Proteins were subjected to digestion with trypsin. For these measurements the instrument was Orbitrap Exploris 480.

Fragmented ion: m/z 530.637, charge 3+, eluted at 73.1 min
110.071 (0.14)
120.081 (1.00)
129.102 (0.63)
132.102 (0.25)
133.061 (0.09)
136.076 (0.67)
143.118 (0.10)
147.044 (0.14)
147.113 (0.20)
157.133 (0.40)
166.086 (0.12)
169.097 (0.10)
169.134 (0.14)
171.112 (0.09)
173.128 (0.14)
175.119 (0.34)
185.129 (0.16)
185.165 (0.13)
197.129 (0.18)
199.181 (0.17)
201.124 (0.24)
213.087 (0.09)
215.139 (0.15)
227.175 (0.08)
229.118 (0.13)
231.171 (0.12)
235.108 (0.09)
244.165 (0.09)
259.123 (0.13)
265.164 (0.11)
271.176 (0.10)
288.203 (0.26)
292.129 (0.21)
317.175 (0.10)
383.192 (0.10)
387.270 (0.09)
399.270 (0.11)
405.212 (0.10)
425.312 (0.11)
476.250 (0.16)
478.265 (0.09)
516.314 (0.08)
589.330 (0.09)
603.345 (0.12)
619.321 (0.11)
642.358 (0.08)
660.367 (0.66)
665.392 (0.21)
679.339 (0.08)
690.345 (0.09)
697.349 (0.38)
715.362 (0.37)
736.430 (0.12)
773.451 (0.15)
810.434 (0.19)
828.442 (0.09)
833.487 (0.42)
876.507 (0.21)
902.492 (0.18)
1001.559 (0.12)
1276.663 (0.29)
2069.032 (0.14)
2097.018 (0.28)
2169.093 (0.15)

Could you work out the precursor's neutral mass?
Using (m/z − 1.00728) × 3, the mass is 1588.889 Da.

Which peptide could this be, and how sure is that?
AIYQIVEIGSEVLR (99%)

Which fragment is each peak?
136.076 → imm Y
660.367 → y6
157.133 → a2
175.119 → y1
288.203 → y2
902.492 → y8
185.129 → b2
476.250 → b4
773.451 → y7
1001.559 → y9
603.345 → y5
271.176 → y2-NH3
405.212 → int(IYQ)
387.270 → y3
589.330 → b5
516.314 → y4
642.358 → y6-H2O

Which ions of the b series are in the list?
b2, b4 and b5.

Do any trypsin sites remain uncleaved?
No missed cleavages.

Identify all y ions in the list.
y1, y2, y3, y4, y5, y6, y7, y8 and y9.